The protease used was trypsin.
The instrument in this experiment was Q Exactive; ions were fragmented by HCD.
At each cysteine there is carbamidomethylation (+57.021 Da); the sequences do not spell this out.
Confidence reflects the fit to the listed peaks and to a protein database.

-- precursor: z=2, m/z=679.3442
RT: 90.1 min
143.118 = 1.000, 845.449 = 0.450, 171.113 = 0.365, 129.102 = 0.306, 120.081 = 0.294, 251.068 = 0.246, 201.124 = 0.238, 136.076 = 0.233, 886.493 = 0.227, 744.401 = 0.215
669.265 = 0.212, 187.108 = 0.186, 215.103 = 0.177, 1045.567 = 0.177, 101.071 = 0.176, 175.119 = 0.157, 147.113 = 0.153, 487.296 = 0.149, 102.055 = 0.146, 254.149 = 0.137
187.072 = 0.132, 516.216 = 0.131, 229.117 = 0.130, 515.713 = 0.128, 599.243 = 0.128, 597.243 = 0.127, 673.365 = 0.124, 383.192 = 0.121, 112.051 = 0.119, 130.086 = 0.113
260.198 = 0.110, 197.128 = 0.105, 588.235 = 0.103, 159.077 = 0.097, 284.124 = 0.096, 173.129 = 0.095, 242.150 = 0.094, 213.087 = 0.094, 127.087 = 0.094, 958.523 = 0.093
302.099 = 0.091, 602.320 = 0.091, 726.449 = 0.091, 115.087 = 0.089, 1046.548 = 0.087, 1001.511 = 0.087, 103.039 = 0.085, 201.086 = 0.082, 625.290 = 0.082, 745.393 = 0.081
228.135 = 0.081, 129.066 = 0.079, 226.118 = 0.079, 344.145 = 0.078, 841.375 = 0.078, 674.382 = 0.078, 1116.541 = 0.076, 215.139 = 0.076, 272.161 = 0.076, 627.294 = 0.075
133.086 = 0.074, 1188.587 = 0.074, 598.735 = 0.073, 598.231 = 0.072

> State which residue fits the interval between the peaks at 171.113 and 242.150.
The observed gap, 71.037, agrees with the residue mass of alanine (A), 71.037.

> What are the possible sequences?
GLADDPDTLAELK, 99%

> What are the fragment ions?
- y1, 147.113
- y2, 260.198
- y8, 886.493
- y9, 1001.511
- y10, 1116.541
- b2, 171.113
- b3, 242.150
- y1-H2O, 129.102
- y1-NH3, 130.086
- a2, 143.118
- int(ADD), 302.099
- E immonium, 102.055

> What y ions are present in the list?
y1, y2, y8, y9 and y10.

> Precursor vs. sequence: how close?
The error is -2.5 ppm relative to the theoretical m/z of 679.3459.